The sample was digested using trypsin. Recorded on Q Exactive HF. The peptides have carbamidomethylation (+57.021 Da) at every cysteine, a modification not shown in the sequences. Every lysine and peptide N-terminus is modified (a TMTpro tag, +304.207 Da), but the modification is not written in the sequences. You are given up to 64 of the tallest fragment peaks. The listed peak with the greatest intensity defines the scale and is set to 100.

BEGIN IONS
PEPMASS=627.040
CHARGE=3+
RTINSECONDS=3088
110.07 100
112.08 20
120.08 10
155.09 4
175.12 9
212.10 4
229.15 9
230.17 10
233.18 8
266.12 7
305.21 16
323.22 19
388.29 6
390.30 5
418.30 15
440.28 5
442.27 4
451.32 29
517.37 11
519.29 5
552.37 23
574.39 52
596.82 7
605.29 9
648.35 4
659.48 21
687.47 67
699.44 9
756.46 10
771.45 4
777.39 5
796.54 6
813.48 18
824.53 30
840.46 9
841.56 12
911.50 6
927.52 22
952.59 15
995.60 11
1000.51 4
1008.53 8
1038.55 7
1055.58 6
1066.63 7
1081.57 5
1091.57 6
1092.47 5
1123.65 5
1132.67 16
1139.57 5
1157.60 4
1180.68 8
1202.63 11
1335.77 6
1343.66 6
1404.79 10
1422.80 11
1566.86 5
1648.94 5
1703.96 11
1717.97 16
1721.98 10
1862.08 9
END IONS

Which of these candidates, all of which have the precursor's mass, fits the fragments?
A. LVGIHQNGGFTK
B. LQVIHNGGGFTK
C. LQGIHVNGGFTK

Select A (LVGIHQNGGFTK). Compare the matched b and y ions: 17 for A, 9 for B and 11 for C.

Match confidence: almost certain
Fragment ions: 110.07 is immonium H | 120.08 is immonium F | 266.12 is internal-HQ | 305.21 is tag ion | 390.30 is a1 | 418.30 is b1 | 451.32 is y1 | 517.37 is b2 | 519.29 is y7-H2O^2 | 552.37 is y2 | 574.39 is b3 | 596.82 is y8^2 | 659.48 is a4 | 687.47 is b4 | 699.44 is y3 | 756.46 is y4 | 796.54 is a5 | 813.48 is y5 | 824.53 is b5 | 927.52 is y6 | 952.59 is b6 | 1038.55 is y7-NH3 | 1055.58 is y7 | 1066.63 is b7 | 1123.65 is b8 | 1180.68 is b9